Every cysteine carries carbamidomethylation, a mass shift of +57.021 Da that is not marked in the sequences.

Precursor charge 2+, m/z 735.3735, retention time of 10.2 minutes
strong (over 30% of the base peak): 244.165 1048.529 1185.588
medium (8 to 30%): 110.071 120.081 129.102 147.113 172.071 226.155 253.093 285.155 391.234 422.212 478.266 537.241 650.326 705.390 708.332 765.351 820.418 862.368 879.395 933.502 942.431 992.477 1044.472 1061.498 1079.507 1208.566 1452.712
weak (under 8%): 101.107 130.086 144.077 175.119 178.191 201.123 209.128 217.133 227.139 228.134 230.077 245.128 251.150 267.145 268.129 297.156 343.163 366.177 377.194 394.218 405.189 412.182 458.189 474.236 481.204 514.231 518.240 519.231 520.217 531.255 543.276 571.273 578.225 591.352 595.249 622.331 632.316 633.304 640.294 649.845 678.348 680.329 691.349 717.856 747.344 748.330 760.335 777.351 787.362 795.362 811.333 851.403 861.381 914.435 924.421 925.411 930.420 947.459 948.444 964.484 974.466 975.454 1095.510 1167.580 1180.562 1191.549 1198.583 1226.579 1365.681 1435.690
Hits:
1. NGIHDLDNISFPK | firm
Calculated monoisotopic mass: 1468.7310 Da
Precursor error: +1.0 ppm
Explained intensity: 82%
Bonds covered: 12 of 12
Order not fixed by the main ion series: none
Fragment matches: 147.113 -> y1 | 244.165 -> y2 | 391.234 -> y3 | 478.266 -> y4 | 591.352 -> y5 | 705.390 -> y6 | 820.418 -> y7 | 933.502 -> y8 | 1048.529 -> y9 | 1185.588 -> y10 | 649.845 -> y11^2+ | 678.348 -> y12^2+ | 172.071 -> b2 | 285.155 -> b3 | 422.212 -> b4 | 537.241 -> b5 | 650.326 -> b6 | 765.351 -> b7 | 879.395 -> b8 | 992.477 -> b9 | 1079.507 -> b10 | 1226.579 -> b11 | 129.102 -> y1-H2O | 130.086 -> y1-NH3 | 226.155 -> y2-H2O | 227.139 -> y2-NH3 | 1167.580 -> y10-H2O | 267.145 -> b3-H2O | 268.129 -> b3-NH3 | 405.189 -> b4-NH3 | 519.231 -> b5-H2O | 520.217 -> b5-NH3 | 632.316 -> b6-H2O | 633.304 -> b6-NH3 | 747.344 -> b7-H2O | 748.330 -> b7-NH3 | 861.381 -> b8-H2O | 862.368 -> b8-NH3 | 974.466 -> b9-H2O | 975.454 -> b9-NH3 | 1061.498 -> b10-H2O | 531.255 -> b10-H2O^2+ | 1208.566 -> b11-H2O | 144.077 -> a2 | 394.218 -> a4 | 622.331 -> a6 | 851.403 -> a8 | 964.484 -> a9 | 1198.583 -> a11 | 201.123 -> int. IS | 217.133 -> int. FP-CO | 228.134 -> int. NI | 230.077 -> int. DN | 245.128 -> int. FP | 251.150 -> int. IH | 253.093 -> int. HD | 343.163 -> int. LDN | 366.177 -> int. IHD | 458.189 -> int. DLDN | 481.204 -> int. HDLD | 101.107 -> imm. K | 110.071 -> imm. H | 120.081 -> imm. F

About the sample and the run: For digestion, trypsin was used. Instrument of acquisition: Orbitrap Fusion Lumos.